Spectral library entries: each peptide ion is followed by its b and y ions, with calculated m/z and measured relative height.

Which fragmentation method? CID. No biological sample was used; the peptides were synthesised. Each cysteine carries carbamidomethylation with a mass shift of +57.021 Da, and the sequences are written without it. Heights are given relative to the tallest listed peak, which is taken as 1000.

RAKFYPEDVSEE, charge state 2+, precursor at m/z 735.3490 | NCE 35
peak_mz=356.240; rel=62; label=b3
peak_mz=446.737; rel=62; label=b7(2+)
peak_mz=463.203; rel=62; label=y4
peak_mz=503.309; rel=125; label=b4
peak_mz=504.251; rel=250; label=b8(2+)
peak_mz=553.785; rel=375; label=b9(2+)
peak_mz=597.301; rel=125; label=b10(2+)
peak_mz=657.298; rel=125; label=y11(2+)
peak_mz=661.822; rel=812; label=b11(2+)
peak_mz=666.372; rel=1000; label=b5
peak_mz=804.326; rel=562; label=y7
peak_mz=892.468; rel=188; label=b7
peak_mz=967.389; rel=188; label=y8
peak_mz=1007.495; rel=500; label=b8
peak_mz=1106.563; rel=375; label=b9
peak_mz=1193.595; rel=125; label=b10

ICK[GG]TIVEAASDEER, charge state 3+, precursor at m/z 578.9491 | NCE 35
peak_mz=175.119; rel=20; label=y1
peak_mz=274.122; rel=50; label=b2
peak_mz=304.162; rel=90; label=y2
peak_mz=318.135; rel=20; label=y5(2+)
peak_mz=353.654; rel=40; label=y6(2+)
peak_mz=365.699; rel=20; label=b5(2+)
peak_mz=389.172; rel=60; label=y7(2+)
peak_mz=415.234; rel=240; label=b6(2+)
peak_mz=433.204; rel=120; label=y3
peak_mz=453.694; rel=40; label=y8(2+)
peak_mz=479.755; rel=260; label=b7(2+)
peak_mz=503.228; rel=100; label=y9(2+)
peak_mz=515.273; rel=660; label=b8(2+)
peak_mz=516.260; rel=60; label=b3
peak_mz=548.231; rel=370; label=y4
peak_mz=550.792; rel=410; label=b9(2+)
peak_mz=559.770; rel=60; label=y10(2+)
peak_mz=594.308; rel=70; label=b10(2+)
peak_mz=610.294; rel=20; label=y11(2+)
peak_mz=617.308; rel=90; label=b4
peak_mz=635.263; rel=1000; label=y5
peak_mz=651.822; rel=100; label=b11(2+)
peak_mz=706.300; rel=640; label=y6
peak_mz=716.343; rel=110; label=b12(2+)
peak_mz=730.392; rel=170; label=b5
peak_mz=731.363; rel=190; label=y12(2+)
peak_mz=777.337; rel=370; label=y7
peak_mz=780.864; rel=60; label=b13(2+)
peak_mz=811.378; rel=70; label=y13(2+)
peak_mz=829.460; rel=190; label=b6
peak_mz=906.380; rel=180; label=y8
peak_mz=958.503; rel=70; label=b7
peak_mz=1005.448; rel=20; label=y9
peak_mz=1029.540; rel=30; label=b8

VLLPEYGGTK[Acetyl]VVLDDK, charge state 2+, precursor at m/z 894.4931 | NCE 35
peak_mz=262.140; rel=10; label=y2
peak_mz=326.244; rel=20; label=b3
peak_mz=377.167; rel=20; label=y3
peak_mz=490.251; rel=50; label=y4
peak_mz=589.319; rel=50; label=y5
peak_mz=688.388; rel=30; label=y6
peak_mz=715.403; rel=40; label=b6
peak_mz=731.875; rel=1000; label=y13(2+)
peak_mz=772.424; rel=10; label=b7
peak_mz=788.417; rel=280; label=y14(2+)
peak_mz=858.493; rel=20; label=y7
peak_mz=959.541; rel=10; label=y8
peak_mz=1016.562; rel=30; label=y9
peak_mz=1073.584; rel=90; label=y10
peak_mz=1100.599; rel=10; label=b10
peak_mz=1199.667; rel=40; label=b11
peak_mz=1236.647; rel=60; label=y11
peak_mz=1298.735; rel=40; label=b12
peak_mz=1411.820; rel=30; label=b13
peak_mz=1462.742; rel=190; label=y13
peak_mz=1526.846; rel=10; label=b14

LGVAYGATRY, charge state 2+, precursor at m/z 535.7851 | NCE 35
peak_mz=171.113; rel=30; label=b2
peak_mz=182.081; rel=60; label=y1
peak_mz=270.181; rel=170; label=b3
peak_mz=338.182; rel=100; label=y2
peak_mz=341.218; rel=190; label=b4
peak_mz=365.680; rel=30; label=y6(2+)
peak_mz=401.198; rel=10; label=y7(2+)
peak_mz=439.230; rel=160; label=y3
peak_mz=445.248; rel=800; label=b9(2+)
peak_mz=450.732; rel=100; label=y8(2+)
peak_mz=504.282; rel=400; label=b5
peak_mz=510.267; rel=150; label=y4
peak_mz=561.303; rel=60; label=b6
peak_mz=567.289; rel=1000; label=y5
peak_mz=632.340; rel=70; label=b7
peak_mz=730.352; rel=720; label=y6
peak_mz=733.388; rel=30; label=b8
peak_mz=801.389; rel=430; label=y7
peak_mz=889.489; rel=170; label=b9
peak_mz=900.457; rel=50; label=y8
peak_mz=957.479; rel=40; label=y9

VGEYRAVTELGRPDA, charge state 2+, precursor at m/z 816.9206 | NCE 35
peak_mz=302.135; rel=20; label=y3
peak_mz=515.257; rel=20; label=y5
peak_mz=588.306; rel=10; label=b11(2+)
peak_mz=605.304; rel=30; label=b5
peak_mz=628.341; rel=140; label=y6
peak_mz=666.357; rel=280; label=b12(2+)
peak_mz=674.354; rel=580; label=y12(2+)
peak_mz=676.341; rel=30; label=b6
peak_mz=714.883; rel=20; label=b13(2+)
peak_mz=738.876; rel=20; label=y13(2+)
peak_mz=757.384; rel=20; label=y7
peak_mz=772.397; rel=1000; label=b14(2+)
peak_mz=775.410; rel=20; label=b7
peak_mz=858.432; rel=60; label=y8
peak_mz=876.457; rel=10; label=b8
peak_mz=957.500; rel=50; label=y9
peak_mz=1005.500; rel=160; label=b9
peak_mz=1028.537; rel=90; label=y10
peak_mz=1118.584; rel=40; label=b10
peak_mz=1175.605; rel=30; label=b11

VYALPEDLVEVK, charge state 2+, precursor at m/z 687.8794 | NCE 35
peak_mz=263.139; rel=160; label=b2
peak_mz=334.176; rel=330; label=b3
peak_mz=375.224; rel=20; label=y3
peak_mz=447.260; rel=200; label=b4
peak_mz=464.753; rel=40; label=y8(2+)
peak_mz=474.292; rel=20; label=y4
peak_mz=521.295; rel=30; label=y9(2+)
peak_mz=556.814; rel=30; label=y10(2+)
peak_mz=587.376; rel=20; label=y5
peak_mz=638.345; rel=20; label=y11(2+)
peak_mz=673.356; rel=20; label=b6
peak_mz=788.383; rel=10; label=b7
peak_mz=831.446; rel=10; label=y7
peak_mz=901.467; rel=10; label=b8
peak_mz=928.499; rel=1000; label=y8
peak_mz=1000.535; rel=20; label=b9
peak_mz=1041.583; rel=100; label=y9
peak_mz=1112.620; rel=190; label=y10
peak_mz=1228.646; rel=20; label=b11

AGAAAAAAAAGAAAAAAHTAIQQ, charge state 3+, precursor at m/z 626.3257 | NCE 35
peak_mz=200.103; rel=10; label=b3
peak_mz=271.140; rel=40; label=b4
peak_mz=275.135; rel=250; label=y2
peak_mz=342.177; rel=80; label=b5
peak_mz=384.704; rel=20; label=y7(2+)
peak_mz=388.219; rel=150; label=y3
peak_mz=413.214; rel=120; label=b6
peak_mz=455.741; rel=30; label=y9(2+)
peak_mz=459.256; rel=20; label=y4
peak_mz=484.251; rel=220; label=b7
peak_mz=491.259; rel=20; label=y10(2+)
peak_mz=526.778; rel=20; label=y11(2+)
peak_mz=555.289; rel=580; label=b8
peak_mz=560.304; rel=50; label=y5
peak_mz=562.296; rel=50; label=y12(2+)
peak_mz=590.807; rel=130; label=y13(2+)
peak_mz=659.337; rel=100; label=b18(2+)
peak_mz=661.844; rel=60; label=y15(2+)
peak_mz=697.363; rel=220; label=y6
peak_mz=709.860; rel=150; label=b19(2+)
peak_mz=732.881; rel=60; label=y17(2+)
peak_mz=745.379; rel=560; label=b20(2+)
peak_mz=754.384; rel=80; label=b11
peak_mz=768.400; rel=150; label=y7
peak_mz=801.921; rel=1000; label=b21(2+)
peak_mz=803.918; rel=90; label=y19(2+)
peak_mz=825.421; rel=70; label=b12
peak_mz=839.437; rel=80; label=y8
peak_mz=865.950; rel=470; label=b22(2+)
peak_mz=874.956; rel=10; label=y21(2+)
peak_mz=896.458; rel=70; label=b13
peak_mz=910.474; rel=20; label=y9
peak_mz=967.496; rel=70; label=b14
peak_mz=981.511; rel=10; label=y10
peak_mz=1038.533; rel=90; label=b15
peak_mz=1109.570; rel=30; label=b16
peak_mz=1180.607; rel=30; label=y13
peak_mz=1317.666; rel=10; label=b18
peak_mz=1489.751; rel=30; label=b20

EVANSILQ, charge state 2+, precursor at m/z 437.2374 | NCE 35
peak_mz=147.076; rel=100; label=y1
peak_mz=229.118; rel=430; label=b2
peak_mz=260.160; rel=100; label=y2
peak_mz=614.314; rel=60; label=b6
peak_mz=645.357; rel=1000; label=y6
peak_mz=727.398; rel=130; label=b7

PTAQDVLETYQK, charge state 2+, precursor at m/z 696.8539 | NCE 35
peak_mz=199.108; rel=40; label=b2
peak_mz=270.145; rel=70; label=b3
peak_mz=275.171; rel=70; label=y2
peak_mz=391.208; rel=10; label=y6(2+)
peak_mz=398.203; rel=230; label=b4
peak_mz=438.235; rel=240; label=y3
peak_mz=498.256; rel=30; label=y8(2+)
peak_mz=513.230; rel=410; label=b5
peak_mz=539.282; rel=680; label=y4
peak_mz=562.285; rel=40; label=y9(2+)
peak_mz=597.804; rel=70; label=y10(2+)
peak_mz=612.299; rel=280; label=b6
peak_mz=648.328; rel=60; label=y11(2+)
peak_mz=668.325; rel=650; label=y5
peak_mz=725.383; rel=180; label=b7
peak_mz=781.409; rel=1000; label=y6
peak_mz=854.425; rel=290; label=b8
peak_mz=880.477; rel=660; label=y7
peak_mz=955.473; rel=150; label=b9
peak_mz=995.504; rel=790; label=y8
peak_mz=1118.536; rel=80; label=b10
peak_mz=1123.563; rel=310; label=y9
peak_mz=1194.600; rel=870; label=y10
peak_mz=1246.595; rel=180; label=b11
peak_mz=1295.648; rel=220; label=y11

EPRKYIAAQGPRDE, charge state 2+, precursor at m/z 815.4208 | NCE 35
peak_mz=702.373; rel=30; label=y12(2+)
peak_mz=741.894; rel=130; label=b13(2+)
peak_mz=750.900; rel=1000; label=y13(2+)
peak_mz=1247.638; rel=10; label=y11